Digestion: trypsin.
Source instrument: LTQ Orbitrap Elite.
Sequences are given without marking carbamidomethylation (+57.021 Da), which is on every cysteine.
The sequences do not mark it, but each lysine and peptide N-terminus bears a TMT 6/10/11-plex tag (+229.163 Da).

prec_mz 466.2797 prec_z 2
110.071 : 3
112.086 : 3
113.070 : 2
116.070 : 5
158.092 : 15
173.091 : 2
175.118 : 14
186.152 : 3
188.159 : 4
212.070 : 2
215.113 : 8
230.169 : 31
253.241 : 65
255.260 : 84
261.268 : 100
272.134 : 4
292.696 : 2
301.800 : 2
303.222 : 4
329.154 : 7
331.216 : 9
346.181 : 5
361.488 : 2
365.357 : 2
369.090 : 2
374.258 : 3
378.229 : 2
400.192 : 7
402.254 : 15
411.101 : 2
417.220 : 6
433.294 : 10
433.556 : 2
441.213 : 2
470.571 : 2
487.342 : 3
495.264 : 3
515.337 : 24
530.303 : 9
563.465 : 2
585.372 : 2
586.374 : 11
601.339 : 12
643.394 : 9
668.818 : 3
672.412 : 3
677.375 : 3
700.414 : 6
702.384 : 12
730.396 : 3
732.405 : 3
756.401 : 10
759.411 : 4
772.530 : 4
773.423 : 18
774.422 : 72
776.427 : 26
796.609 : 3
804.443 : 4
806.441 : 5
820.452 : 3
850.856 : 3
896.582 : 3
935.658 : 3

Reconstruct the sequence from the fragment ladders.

Precursor record: m/z 466.2797 | charge 2+ | neutral mass 930.545 Da.

The y ladder begins at 19.018 (water plus a proton) and is read from the C-terminus:
y1 175.118: +156.100 = R
y(n) 346.181: +171.063 = perhaps G + N (order unknown)
y(n) 417.220: +71.039 = A
y(n) 530.303: +113.083 = L/I
y(n) 601.339: +71.036 = A
MH+ - last y ion: 330.21 = T with the terminal +229.16

The b series goes from the N-terminus, and its starting value is a proton (1.007):
b1 331.216: +330.209 = T with the terminal +229.16
b2 402.254: +71.038 = A
b3 515.337: +113.083 = L/I
b4 586.374: +71.037 = A
b5 643.394: +57.020 = G
b6 700.414: +57.020 = G
Beyond the last b ion, up to the whole peptide (MH+, less water): 213.13 = perhaps G + R, or N + V (order unknown)

Joining the ladders at b 700.414 and y 175.118: 57.03 = G

The matching sequence is TALAGGGR, which has a calculated mass of 930.545 Da. The steps do not tell L from I, so the letters chosen there are not shown by the ladders.

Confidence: 0.99
Assigned peaks: 112.09 = R-NH3 immonium, 158.09 = y1-NH3, 175.12 = y1, 215.11 = y2-NH3, 230.17 = intact tag, 272.13 = y3-NH3, 303.22 = a1, 329.15 = y4-NH3, 331.22 = b1, 346.18 = y4, 374.26 = a2, 400.19 = y5-NH3, 402.25 = b2, 417.22 = y5, 487.34 = a3, 515.34 = b3, 530.30 = y6, 586.37 = b4, 601.34 = y7, 643.39 = b5, 700.41 = b6